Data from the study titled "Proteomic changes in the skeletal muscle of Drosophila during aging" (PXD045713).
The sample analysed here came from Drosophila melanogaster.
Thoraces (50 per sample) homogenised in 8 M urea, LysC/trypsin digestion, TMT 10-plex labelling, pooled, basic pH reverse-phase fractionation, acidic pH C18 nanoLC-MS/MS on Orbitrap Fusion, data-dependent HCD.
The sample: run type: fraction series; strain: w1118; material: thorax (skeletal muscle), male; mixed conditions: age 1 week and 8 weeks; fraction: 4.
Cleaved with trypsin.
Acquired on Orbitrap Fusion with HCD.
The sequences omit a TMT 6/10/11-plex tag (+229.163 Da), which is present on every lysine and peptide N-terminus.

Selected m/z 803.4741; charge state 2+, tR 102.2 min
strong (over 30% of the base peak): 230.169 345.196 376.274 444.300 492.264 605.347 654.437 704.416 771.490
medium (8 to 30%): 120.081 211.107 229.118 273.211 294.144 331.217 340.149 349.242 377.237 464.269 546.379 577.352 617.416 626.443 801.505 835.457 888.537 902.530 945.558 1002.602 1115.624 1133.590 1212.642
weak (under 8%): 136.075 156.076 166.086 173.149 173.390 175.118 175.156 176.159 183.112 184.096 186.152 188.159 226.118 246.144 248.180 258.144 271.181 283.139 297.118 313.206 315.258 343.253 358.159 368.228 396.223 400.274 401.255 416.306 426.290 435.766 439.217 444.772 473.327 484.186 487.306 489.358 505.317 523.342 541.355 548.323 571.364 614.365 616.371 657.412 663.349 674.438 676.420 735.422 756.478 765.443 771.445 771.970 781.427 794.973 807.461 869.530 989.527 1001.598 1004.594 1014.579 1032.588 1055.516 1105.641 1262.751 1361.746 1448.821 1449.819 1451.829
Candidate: DFIVMPGAGIK (prob. 0.99)
Molecular formula: C69[13C]8H126N14[15N]2O18S | Precursor mass error: -1.8 ppm | Share of listed intensity explained: 55% | Bonds covered: 10 of 10 | Protein match: Copper homeostasis protein cutC homolog (CG6136, Q9VF71) | Location: 182-192 | Measured neutral mass: 1604.934 Da
Fragment annotation:
y1 376.27
y2 489.36
y3 546.38
y4 617.42
y5 674.44
y6 771.49
y7 902.53
y8 1001.60
b1 345.20
b2 492.26
b3 605.35
b4 704.42
b5 835.46
b7 989.53
y5-NH3 657.41
a2 464.27
a3 577.35
a4 676.42
a5 807.46
PGA internal 226.12
PGAG internal 283.14
PGAGI internal 396.22
imm. F 120.08
whole tag 230.17
y8 isotope 1002.60